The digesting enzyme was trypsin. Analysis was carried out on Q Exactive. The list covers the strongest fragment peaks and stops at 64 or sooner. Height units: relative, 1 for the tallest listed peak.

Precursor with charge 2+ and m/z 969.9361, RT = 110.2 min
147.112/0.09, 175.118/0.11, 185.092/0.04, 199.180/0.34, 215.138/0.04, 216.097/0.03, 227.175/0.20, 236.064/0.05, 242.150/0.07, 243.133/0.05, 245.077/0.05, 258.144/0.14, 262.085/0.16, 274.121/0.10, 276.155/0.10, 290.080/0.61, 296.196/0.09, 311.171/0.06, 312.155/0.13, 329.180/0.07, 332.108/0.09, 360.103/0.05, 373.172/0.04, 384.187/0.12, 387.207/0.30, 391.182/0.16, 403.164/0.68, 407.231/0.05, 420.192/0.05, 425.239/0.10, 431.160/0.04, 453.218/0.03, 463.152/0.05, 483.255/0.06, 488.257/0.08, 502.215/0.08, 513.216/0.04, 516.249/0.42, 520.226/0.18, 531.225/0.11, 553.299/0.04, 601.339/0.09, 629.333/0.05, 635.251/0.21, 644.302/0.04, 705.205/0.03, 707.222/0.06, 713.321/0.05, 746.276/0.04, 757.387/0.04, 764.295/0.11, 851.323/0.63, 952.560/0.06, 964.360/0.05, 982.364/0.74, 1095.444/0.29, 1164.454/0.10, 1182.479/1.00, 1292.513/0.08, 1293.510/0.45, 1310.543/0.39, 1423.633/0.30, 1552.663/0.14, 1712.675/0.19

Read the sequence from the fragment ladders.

Converting the precursor at m/z 969.9361 (2+) to neutral mass gives 1937.858 Da.

y series (read from the C-terminus; start 19.018, water plus a proton):
y1 147.112: +128.094 = K
y2 276.155: +129.043 = E
y3 391.182: +115.027 = D
y4 520.226: +129.044 = E
y5 635.251: +115.025 = D
y6 764.295: +129.044 = E
y7 851.323: +87.028 = S
y8 982.364: +131.041 = M
y9 1095.444: +113.080 = L/I
y10 1182.479: +87.035 = S
y11 1310.543: +128.064 = Q
y12 1423.633: +113.090 = L/I
y13 1552.663: +129.030 = E
y14 1712.675: +160.012 = C(+57.02)
From the last y ion up to MH+: 226.19 = residues not identified by this step

b series from the N-terminal end, starting value H+ (1.007):
b2 227.175: +226.168 = tentatively L/I + L/I
b3 387.207: +160.032 = C(+57.02)
b4 516.249: +129.042 = E
b5 629.333: +113.084 = L/I
b6 757.387: +128.054 = Q

Sequence with mass gaps: [gap 226.168]C(+57.02)ELQSLMSEDEDEK. I and L are not distinguished.

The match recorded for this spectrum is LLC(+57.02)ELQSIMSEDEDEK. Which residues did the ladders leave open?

Gap 226.168 -> LL (226.168)
The whole peptide comes to 1937.860 Da, against 1937.858 measured.

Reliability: confident
Peaks accounted for: 147.11 = y1+, 199.18 = a2+, 215.14 = int(EL-CO), 216.10 = int(QS), 227.18 = b2+, 242.15 = int(LQ), 243.13 = int(EL), 245.08 = int(ED), 258.14 = y2-H2O+, 262.09 = int(C(+57.02)E-CO), 274.12 = int(LC(+57.02)), 276.16 = y2+, 290.08 = int(C(+57.02)E), 311.17 = int(LQS-H2O), 329.18 = int(LQS), 332.11 = int(SED), 360.10 = int(DED), 373.17 = y3-H2O+, 387.21 = b3+, 391.18 = y3+, 403.16 = int(LC(+57.02)E), 463.15 = int(MSED), 502.22 = y4-H2O+, 516.25 = b4+, 520.23 = y4+, 531.23 = int(C(+57.02)ELQ), 601.34 = a5+, 629.33 = b5+, 635.25 = y5+, 746.28 = y6-H2O+, 757.39 = b6+, 764.30 = y6+, 851.32 = y7+, 964.36 = y8-H2O+, 982.36 = y8+, 1095.44 = y9+, 1182.48 = y10+, 1292.51 = y11-H2O+, 1293.51 = y11-NH3+, 1310.54 = y11+, 1423.63 = y12+, 1552.66 = y13+, 1712.68 = y14+